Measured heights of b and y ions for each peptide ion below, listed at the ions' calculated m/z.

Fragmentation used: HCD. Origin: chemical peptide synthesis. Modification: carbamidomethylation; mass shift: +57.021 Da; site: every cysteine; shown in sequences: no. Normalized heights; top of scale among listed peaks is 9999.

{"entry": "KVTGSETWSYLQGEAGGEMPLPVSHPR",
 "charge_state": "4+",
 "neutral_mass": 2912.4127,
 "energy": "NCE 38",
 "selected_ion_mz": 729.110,
 "ms2": [[175.119, 5180, "y1"], [272.172, 2968, "y2"], [346.696, 1549, "y6^2"], [409.231, 937, "y3"], [426.220, 373, "y12^3"], [451.764, 437, "y8^2"], [496.263, 2446, "y4"], [570.272, 607, "b10^2"], [595.331, 969, "y5"], [602.314, 460, "b6"], [692.384, 9999, "y6"], [703.362, 706, "b7"], [719.354, 490, "b13^2"], [805.468, 918, "y7"], [814.390, 354, "y22^3"], [889.441, 804, "b8"], [902.521, 7494, "y8"], [976.473, 1437, "b9"], [1033.561, 1302, "y9"], [1139.537, 688, "b10"], [1162.604, 449, "y10"], [1219.625, 434, "y11"], [1276.647, 525, "y12"], [1347.684, 389, "y13"]]}

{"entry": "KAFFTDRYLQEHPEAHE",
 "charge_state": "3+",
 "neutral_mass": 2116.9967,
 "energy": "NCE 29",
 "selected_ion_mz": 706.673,
 "ms2": [[148.060, 3976, "y1"], [200.139, 2336, "b2"], [285.119, 6050, "y2"], [347.208, 1019, "b3"], [356.156, 3671, "y3"], [485.199, 592, "y4"], [515.261, 467, "b8^2"], [571.803, 679, "b9^2"], [582.252, 9999, "y5"], [635.833, 809, "b10^2"], [700.354, 2115, "b11^2"], [704.834, 2731, "y11^2"], [710.351, 545, "b6"], [719.311, 1849, "y6"], [768.883, 5744, "b12^2"], [812.871, 3183, "y13^2"], [848.353, 850, "y7"], [881.931, 4590, "b14^2"], [886.405, 5221, "y14^2"], [917.450, 3232, "b15^2"], [959.940, 9225, "y15^2"], [995.458, 7968, "y16^2"], [1408.660, 677, "y11"]]}

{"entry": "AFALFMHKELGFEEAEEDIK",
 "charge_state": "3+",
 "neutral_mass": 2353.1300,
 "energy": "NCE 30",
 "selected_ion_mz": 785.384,
 "ms2": [[147.113, 3881, "y1"], [219.113, 9071, "b2"], [260.197, 5800, "y2"], [290.150, 9999, "b3"], [375.224, 1462, "y3"], [403.234, 1638, "b4"], [504.266, 1658, "y4"], [538.273, 1245, "b9^2"], [550.302, 738, "b5"], [594.815, 500, "b10^2"], [633.309, 1284, "y5"], [681.343, 497, "b6"], [704.346, 3083, "y6"], [761.382, 1394, "b13^2"], [768.875, 1310, "y13^2"], [825.903, 740, "b14^2"], [833.389, 3337, "y7"], [837.404, 2988, "y14^2"], [902.925, 2042, "y15^2"], [946.497, 530, "b8"], [962.431, 2464, "y8"], [976.459, 3325, "y16^2"], [1033.001, 2566, "y17^2"], [1047.978, 1460, "b18^2"], [1068.520, 2597, "y18^2"], [1109.500, 1116, "y9"], [1166.521, 2944, "y10"], [1279.605, 1243, "y11"], [1408.648, 916, "y12"], [1536.743, 887, "y13"]]}

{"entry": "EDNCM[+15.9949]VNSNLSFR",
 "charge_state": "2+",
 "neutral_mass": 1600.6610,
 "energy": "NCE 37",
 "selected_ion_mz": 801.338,
 "ms2": [[175.119, 2651, "y1"], [245.077, 809, "b2"], [322.187, 1512, "y2"], [359.120, 734, "b3"], [409.219, 3603, "y3"], [519.150, 230, "b4"], [522.303, 1485, "y4"], [636.346, 1483, "y5"], [723.378, 4123, "y6"], [837.421, 9999, "y7"], [936.490, 4863, "y8"], [1083.525, 674, "y9"]]}

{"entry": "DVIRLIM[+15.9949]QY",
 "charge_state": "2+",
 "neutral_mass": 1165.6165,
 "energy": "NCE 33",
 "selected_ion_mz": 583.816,
 "ms2": [[182.081, 3874, "y1"], [215.103, 2519, "b2"], [299.190, 253, "b5^2"], [310.140, 1994, "y2"], [328.187, 365, "b3"], [355.732, 286, "b6^2"], [429.249, 594, "b7^2"], [457.175, 1661, "y3"], [484.288, 3205, "b4"], [597.372, 4482, "b5"], [710.456, 9999, "b6"], [839.444, 1286, "y6"], [857.491, 8251, "b7"], [952.528, 2015, "y7"], [985.550, 2152, "b8"]]}